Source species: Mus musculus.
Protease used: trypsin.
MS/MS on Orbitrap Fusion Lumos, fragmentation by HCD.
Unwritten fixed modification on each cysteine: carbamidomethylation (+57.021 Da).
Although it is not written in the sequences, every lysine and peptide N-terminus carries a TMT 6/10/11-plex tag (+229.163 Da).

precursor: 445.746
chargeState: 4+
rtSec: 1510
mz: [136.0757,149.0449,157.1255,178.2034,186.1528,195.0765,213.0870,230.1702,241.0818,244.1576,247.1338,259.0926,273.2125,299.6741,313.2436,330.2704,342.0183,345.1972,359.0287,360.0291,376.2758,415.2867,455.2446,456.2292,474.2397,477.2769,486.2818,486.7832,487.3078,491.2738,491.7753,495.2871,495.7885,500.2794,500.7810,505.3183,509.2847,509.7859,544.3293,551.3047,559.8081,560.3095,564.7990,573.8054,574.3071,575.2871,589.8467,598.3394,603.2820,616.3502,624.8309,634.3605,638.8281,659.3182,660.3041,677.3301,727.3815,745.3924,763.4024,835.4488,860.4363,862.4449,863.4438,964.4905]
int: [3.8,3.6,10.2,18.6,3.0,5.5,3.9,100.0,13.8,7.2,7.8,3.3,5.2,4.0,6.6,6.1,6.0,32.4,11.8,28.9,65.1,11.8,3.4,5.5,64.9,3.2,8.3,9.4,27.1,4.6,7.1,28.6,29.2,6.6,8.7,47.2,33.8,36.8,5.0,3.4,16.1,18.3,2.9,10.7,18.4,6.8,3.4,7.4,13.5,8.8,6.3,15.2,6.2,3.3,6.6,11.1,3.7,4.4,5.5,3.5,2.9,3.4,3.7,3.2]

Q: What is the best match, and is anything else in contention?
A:
* DEEGKEEEK (confident)

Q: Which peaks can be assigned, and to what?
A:
376.2758	y1
505.3183	y2
634.3605	y3
763.4024	y4
345.1972	b1
474.2397	b2
603.2820	b3
660.3041	b4
509.2847	b5^2
573.8054	b6^2
487.3078	y2-18
244.1576	y2-18^2
616.3502	y3-18
745.3924	y4-18
456.2292	b2-18
500.2794	b5-18^2
564.7990	b6-18^2
575.2871	a3
241.0818	int(EE-18)
259.0926	int(EE)
415.2867	int(GK)
544.3293	int(EGK)
230.1702	intact tag
509.7859	b5^2 M+1

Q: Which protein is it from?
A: Calnexin (Canx, P35564), residues 527 to 535.

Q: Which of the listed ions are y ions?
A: y1, y2, y3 and y4.